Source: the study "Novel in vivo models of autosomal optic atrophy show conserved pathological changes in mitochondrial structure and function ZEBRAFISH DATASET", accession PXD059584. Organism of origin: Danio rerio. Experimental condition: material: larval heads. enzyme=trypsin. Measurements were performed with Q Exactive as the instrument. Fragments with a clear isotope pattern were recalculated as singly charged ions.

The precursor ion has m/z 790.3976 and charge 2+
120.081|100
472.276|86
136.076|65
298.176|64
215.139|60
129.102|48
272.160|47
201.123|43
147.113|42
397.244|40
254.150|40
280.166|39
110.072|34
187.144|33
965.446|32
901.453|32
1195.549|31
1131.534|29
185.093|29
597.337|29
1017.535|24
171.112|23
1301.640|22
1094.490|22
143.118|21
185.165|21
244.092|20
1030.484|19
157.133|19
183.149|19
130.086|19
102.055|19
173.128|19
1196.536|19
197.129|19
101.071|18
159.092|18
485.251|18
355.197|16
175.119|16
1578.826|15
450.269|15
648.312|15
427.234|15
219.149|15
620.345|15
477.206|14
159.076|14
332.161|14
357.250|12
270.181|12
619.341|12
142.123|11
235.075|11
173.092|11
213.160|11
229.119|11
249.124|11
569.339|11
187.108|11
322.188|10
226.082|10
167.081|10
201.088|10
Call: ITGLTEGM(+15.99)LYYFR (confidence 99%)
Modifications: oxidation on M8
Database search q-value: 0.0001
Identified fragments: 102.055 = Imm-E, 120.081 = Imm-F, 136.076 = Imm-Y, 175.119 = y1, 187.144 = a2, 197.129 = b2-H2O, 215.139 = b2, 254.150 = b3-H2O, 272.160 = b3, 322.188 = y2, 485.251 = y3, 648.312 = y4, 901.453 = y7-CH4SO, 965.446 = y7, 1094.490 = y8, 1195.549 = y9